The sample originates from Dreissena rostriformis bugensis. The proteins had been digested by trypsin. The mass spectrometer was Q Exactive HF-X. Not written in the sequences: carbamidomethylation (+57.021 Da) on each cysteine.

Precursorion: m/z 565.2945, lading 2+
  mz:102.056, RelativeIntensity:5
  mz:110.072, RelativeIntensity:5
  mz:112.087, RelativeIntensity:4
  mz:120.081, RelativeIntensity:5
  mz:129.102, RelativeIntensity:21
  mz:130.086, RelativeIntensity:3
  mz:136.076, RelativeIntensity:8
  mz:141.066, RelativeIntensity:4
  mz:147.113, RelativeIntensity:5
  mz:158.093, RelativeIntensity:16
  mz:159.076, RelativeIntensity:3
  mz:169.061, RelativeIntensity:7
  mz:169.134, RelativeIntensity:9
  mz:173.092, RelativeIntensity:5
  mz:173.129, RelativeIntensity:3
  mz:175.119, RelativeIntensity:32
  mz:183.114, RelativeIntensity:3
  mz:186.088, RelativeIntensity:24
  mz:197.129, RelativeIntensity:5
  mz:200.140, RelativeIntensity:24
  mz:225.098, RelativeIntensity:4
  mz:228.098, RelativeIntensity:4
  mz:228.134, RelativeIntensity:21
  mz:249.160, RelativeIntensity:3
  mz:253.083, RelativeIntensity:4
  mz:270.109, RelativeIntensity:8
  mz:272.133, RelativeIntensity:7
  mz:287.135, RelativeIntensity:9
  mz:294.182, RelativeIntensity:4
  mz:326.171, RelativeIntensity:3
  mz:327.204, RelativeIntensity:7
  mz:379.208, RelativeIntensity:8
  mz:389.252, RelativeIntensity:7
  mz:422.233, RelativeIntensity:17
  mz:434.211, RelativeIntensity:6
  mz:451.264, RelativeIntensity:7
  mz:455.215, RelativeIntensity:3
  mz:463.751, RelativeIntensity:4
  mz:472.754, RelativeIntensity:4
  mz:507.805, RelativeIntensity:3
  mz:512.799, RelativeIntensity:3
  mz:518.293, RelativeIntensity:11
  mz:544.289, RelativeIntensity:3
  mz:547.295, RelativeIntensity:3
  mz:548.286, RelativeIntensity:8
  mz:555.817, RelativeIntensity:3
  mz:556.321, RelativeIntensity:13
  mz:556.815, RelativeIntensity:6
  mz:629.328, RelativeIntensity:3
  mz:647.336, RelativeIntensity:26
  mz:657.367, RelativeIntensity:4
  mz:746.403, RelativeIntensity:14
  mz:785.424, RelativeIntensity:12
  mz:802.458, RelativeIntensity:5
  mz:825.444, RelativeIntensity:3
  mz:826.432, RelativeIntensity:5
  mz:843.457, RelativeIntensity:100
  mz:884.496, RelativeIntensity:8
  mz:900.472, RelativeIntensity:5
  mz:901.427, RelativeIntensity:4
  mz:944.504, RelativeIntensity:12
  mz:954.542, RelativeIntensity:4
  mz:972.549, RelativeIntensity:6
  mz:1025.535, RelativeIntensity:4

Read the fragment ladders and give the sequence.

The precursor at m/z 565.2945, charge 2+, has a neutral mass of 1128.574 Da.

From the C-terminus, the y series, with water plus one proton (19.018) as its origin:
y1 175.119: +156.101 = R
y3 389.252: +214.133 = maybe L/I + T; order not shown
y4 518.293: +129.041 = E
y5 647.336: +129.043 = E
y6 746.403: +99.067 = V
y7 843.457: +97.054 = P
y8 944.504: +101.047 = T
Taking the last y ion from MH+ leaves 185.08 = maybe A + N, or G + Q; order not shown

b series | from N-terminus | start H+ (1.007):
b2 186.088: +185.081 = maybe A + N, or G + Q; order not shown
b3 287.135: +101.047 = T

The steps fix <gap 185.081>TPVEE<gap 214.133>R, where a mass stands for residues that they leave open.

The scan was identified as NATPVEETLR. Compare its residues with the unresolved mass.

185.081: NA, 185.080 by calculation
214.133: TL, 214.132 by calculation
Whole peptide: calculated 1128.578 Da, measured 1128.574.

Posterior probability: 99%
Identified fragments:
102.06  imm(E)
112.09  imm(R-NH3)
158.09  a2
169.06  b2-NH3
169.13  int. PV-CO
173.09  int. AT
175.12  y1
186.09  b2
197.13  int. PV
270.11  b3-NH3
287.14  b3
326.17  int. PVE
389.25  y3
422.23  y7^2
455.22  int. PVEE
463.75  y8-H2O^2
472.75  y8^2
518.29  y4
629.33  y5-H2O
647.34  y5
746.40  y6
825.44  y7-H2O
826.43  y7-NH3
843.46  y7
944.50  y8